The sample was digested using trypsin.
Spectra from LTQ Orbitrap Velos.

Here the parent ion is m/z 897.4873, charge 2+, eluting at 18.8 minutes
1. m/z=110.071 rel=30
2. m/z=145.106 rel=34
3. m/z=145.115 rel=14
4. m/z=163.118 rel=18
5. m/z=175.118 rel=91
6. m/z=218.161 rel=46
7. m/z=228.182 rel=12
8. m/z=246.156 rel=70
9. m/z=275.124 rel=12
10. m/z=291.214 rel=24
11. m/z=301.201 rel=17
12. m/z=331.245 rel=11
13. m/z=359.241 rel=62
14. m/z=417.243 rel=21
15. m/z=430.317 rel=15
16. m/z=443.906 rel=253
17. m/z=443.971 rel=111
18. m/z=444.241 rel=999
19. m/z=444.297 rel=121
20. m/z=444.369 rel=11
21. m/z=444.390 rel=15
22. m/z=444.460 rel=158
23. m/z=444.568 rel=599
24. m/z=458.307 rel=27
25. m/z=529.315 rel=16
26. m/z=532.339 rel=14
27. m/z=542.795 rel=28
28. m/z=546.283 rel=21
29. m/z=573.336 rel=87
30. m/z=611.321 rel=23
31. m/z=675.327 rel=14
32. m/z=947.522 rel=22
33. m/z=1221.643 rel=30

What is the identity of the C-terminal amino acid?
The residue is arginine (R).

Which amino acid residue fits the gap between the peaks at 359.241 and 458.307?
Observed 99.066, residue mass 99.068, matched to valine (V).

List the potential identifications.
{"(itraq4)-TLVDHHK(itraq4)EELER": "very strong, 99%"}

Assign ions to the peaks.
175.118 = y1 | 417.243 = y3 | 546.283 = y4 | 675.327 = y5 | 947.522 = y6 | 542.795 = y7++ | 1221.643 = y8 | 611.321 = y8++ | 246.156 = b1 | 359.241 = b2 | 458.307 = b3 | 573.336 = b4 | 218.161 = a1 | 331.245 = a2 | 430.317 = a3 | 110.071 = immonium H

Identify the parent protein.
Probable JmjC domain-containing histone demethylation protein 2C (JMJD1C, Q15652), residues 949 to 960.

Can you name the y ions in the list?
y1, y3, y4, y5, y6, y7 and y8.

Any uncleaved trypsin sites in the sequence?
missed=1; after K7.

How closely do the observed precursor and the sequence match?
Calc. m/z 897.4910, error -4.2 ppm.